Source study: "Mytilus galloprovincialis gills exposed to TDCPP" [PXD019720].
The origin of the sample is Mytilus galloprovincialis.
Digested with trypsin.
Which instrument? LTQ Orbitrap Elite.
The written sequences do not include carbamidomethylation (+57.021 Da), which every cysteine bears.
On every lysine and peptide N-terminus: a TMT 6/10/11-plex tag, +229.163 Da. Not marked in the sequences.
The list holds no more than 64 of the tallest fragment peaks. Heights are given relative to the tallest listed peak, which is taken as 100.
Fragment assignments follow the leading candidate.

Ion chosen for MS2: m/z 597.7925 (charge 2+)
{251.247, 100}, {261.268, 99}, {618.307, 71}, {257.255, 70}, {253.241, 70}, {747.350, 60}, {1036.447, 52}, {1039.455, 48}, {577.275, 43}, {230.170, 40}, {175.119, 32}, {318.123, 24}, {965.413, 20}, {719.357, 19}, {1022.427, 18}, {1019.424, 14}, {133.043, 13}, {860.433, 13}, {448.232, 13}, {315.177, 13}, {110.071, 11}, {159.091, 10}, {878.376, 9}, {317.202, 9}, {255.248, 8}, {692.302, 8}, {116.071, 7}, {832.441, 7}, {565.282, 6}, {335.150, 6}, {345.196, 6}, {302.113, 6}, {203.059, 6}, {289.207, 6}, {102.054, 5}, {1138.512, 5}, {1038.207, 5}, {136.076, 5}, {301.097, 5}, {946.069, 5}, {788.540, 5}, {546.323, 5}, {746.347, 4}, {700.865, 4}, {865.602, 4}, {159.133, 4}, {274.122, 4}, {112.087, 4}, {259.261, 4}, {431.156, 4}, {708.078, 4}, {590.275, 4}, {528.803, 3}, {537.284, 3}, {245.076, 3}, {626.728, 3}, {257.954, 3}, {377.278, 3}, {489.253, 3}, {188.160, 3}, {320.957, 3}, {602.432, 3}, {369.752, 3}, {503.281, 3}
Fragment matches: y1 175.119 | y2 335.150 | y3 448.232 | y4 577.275 | y5 692.302 | y6 878.376 | b1 317.202 | b2 503.281 | b3 618.307 | b4 747.350 | b5 860.433 | y2-NH3 318.123 | a1 289.207 | a4 719.357 | a5 832.441 | internal WDE 431.156 | imm. E 102.054 | imm. R-NH3 112.087 | imm. C(cam) 133.043 | imm. W 159.091 | intact tag 230.170
Peptide call: SWDELCR
Confidence in the match: 50%
Next best: SWDEICR (50%)